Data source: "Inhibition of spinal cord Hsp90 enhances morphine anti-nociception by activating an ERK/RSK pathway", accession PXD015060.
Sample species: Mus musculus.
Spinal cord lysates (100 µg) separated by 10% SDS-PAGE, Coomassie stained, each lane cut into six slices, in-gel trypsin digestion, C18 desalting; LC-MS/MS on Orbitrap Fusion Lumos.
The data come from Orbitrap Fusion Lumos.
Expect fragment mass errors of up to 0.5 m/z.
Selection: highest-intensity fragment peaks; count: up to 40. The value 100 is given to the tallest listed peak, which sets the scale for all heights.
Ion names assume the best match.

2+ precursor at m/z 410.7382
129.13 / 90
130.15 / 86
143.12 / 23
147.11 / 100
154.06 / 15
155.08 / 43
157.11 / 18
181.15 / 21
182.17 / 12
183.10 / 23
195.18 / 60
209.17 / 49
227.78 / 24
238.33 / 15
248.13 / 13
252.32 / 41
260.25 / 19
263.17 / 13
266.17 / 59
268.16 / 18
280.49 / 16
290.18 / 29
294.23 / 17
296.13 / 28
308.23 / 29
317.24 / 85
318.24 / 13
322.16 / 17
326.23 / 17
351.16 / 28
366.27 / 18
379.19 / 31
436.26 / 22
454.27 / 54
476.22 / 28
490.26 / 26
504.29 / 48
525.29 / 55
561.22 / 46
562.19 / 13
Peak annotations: y1 = 147.11 | y2 = 260.25 | y3 = 317.24 | y4 = 454.27 | y4^2 = 227.78 | y5 = 525.29 | y5^2 = 263.17 | b2 = 183.10 | b3 = 296.13 | b5 = 504.29 | b6 = 561.22 | y1-H2O = 129.13 | a2 = 155.08 | a3 = 268.16 | b6 isotope = 562.19
Sequence: [-17.0265]-QALAHGLK
Confidence: 99%
Modified residues: ammonia loss on the N-terminus; Mass error: +1.9 ppm; Matched intensity: 48%; Bond coverage: 6 of 7; Species: Mus musculus; Observed mass: 819.462 Da